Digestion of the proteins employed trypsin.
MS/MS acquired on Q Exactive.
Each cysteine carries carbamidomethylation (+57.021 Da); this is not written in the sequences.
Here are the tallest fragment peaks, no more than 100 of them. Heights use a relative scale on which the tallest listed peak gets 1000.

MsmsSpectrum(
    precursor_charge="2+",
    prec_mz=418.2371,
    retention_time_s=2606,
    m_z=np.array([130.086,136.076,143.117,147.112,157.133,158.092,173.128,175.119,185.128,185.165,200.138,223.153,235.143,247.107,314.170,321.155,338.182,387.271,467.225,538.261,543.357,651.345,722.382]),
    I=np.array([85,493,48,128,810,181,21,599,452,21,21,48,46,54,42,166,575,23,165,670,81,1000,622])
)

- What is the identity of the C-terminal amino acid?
  R, arginine.

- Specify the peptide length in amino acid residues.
  Number of residues: 7.

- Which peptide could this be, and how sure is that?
  LALAQ[Deamidated]YR
Assignment confidence: 0.98
Also possible: nothing close

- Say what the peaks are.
  175.119 = y1, 338.182 = y2, 467.225 = y3, 538.261 = y4, 651.345 = y5, 722.382 = y6, 185.128 = b2, 158.092 = y1-17, 321.155 = y2-17, 157.133 = a2, 314.170 = int. LAQ[Deamidated], 136.076 = imm Y

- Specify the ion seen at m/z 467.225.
  What appears at m/z 467.225 is y3, namely the last 3 residues (QYR), charge 1+.

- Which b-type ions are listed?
  b2.

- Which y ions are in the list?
  y1, y2, y3, y4, y5 and y6.

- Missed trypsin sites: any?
  No.